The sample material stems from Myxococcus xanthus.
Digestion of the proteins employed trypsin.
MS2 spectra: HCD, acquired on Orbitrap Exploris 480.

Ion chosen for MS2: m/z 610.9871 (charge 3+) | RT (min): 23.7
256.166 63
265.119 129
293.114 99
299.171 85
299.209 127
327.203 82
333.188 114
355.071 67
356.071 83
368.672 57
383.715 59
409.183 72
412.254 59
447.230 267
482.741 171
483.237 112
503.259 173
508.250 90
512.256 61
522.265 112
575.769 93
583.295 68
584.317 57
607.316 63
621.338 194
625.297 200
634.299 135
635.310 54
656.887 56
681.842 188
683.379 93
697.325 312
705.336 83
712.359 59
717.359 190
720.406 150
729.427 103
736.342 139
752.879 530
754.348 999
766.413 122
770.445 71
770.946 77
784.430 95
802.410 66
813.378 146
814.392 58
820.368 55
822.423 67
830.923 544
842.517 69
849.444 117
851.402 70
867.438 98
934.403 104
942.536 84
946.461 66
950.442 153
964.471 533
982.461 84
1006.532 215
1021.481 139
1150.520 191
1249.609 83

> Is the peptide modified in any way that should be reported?
No, there is none to report.

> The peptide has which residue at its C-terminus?
R, that is, arginine.

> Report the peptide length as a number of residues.
18 residues long.

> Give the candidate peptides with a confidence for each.
AVGVAALVEAHTEAHAER
Probability: 99%

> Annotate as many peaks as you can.
256.166 = int VGV, 299.171 = int GVAA, 299.209 = a4, 327.203 = b4, 409.183 = int EAHA, 512.256 = y4, 575.769 = y10++, 583.295 = y5, 625.297 = y11++, 681.842 = y12++, 717.359 = y13++, 752.879 = y14++, 802.410 = y15++, 813.378 = y7, 830.923 = y16++, 950.442 = y8, 1021.481 = y9, 1150.520 = y10

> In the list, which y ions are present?
y4, y5, y7, y8, y9, y10, y11, y12, y13, y14, y15 and y16.

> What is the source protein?
Indole-3-glycerol phosphate synthase (trpC, A0AAE6G519), residues 155 to 172.